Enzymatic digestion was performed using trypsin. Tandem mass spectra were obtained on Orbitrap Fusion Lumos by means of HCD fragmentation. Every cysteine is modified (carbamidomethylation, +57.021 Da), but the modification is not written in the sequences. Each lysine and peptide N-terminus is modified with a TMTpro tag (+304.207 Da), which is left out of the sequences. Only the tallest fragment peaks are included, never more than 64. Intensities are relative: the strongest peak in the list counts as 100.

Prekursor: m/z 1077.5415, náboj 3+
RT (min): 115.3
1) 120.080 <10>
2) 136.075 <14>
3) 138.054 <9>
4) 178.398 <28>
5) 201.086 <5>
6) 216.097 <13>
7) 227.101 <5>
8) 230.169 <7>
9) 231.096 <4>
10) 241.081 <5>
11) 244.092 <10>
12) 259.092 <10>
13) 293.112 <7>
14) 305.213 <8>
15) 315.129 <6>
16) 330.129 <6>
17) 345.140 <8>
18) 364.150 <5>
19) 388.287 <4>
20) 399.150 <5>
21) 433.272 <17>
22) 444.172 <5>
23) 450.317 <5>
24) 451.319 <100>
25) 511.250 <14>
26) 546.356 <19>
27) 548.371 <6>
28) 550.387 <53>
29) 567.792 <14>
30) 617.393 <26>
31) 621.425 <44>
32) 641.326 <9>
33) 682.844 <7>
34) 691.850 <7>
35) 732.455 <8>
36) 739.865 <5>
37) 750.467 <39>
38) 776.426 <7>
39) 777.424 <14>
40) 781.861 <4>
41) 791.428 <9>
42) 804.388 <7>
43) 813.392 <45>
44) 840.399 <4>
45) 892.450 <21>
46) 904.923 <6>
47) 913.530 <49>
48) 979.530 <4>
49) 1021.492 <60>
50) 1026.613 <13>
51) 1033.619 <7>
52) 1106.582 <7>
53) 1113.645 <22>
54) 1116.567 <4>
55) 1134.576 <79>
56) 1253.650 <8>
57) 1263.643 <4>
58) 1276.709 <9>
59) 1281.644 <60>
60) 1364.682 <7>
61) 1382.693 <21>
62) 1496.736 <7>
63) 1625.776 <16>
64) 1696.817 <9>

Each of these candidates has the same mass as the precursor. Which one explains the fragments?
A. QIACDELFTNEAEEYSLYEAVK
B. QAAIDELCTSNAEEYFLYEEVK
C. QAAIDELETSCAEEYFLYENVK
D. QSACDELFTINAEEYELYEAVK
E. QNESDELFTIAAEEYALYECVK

Answer: A (QIACDELFTNEAEEYSLYEAVK). Matched b and y ion counts: 20 for A, 3 for B, 3 for C, 7 for D and 5 for E.

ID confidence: 99%
Peak labels:
immonium F: 120.080
immonium Y: 136.075
internal EA: 201.086
internal TN: 216.097
internal EE-CO: 231.096
internal EE-H2O: 241.081
internal NE: 244.092
internal EE: 259.092
internal EY: 293.112
intact tag: 305.213
internal NEA: 315.129
internal EAE: 330.129
internal TNE: 345.140
internal YEA: 364.150
b1: 433.272
internal NEAE: 444.172
y1: 451.319
b2: 546.356
y2: 550.387
b3: 617.393
y3: 621.425
y4-H2O: 732.455
y4: 750.467
b4: 777.424
b5: 892.450
y5: 913.530
b6: 1021.492
y6: 1026.613
a7: 1106.582
y7: 1113.645
b7-H2O: 1116.567
b7: 1134.576
a8: 1253.650
b8-H2O: 1263.643
y8: 1276.709
b8: 1281.644
b9-H2O: 1364.682
b9: 1382.693
b10: 1496.736
b11: 1625.776
b12: 1696.817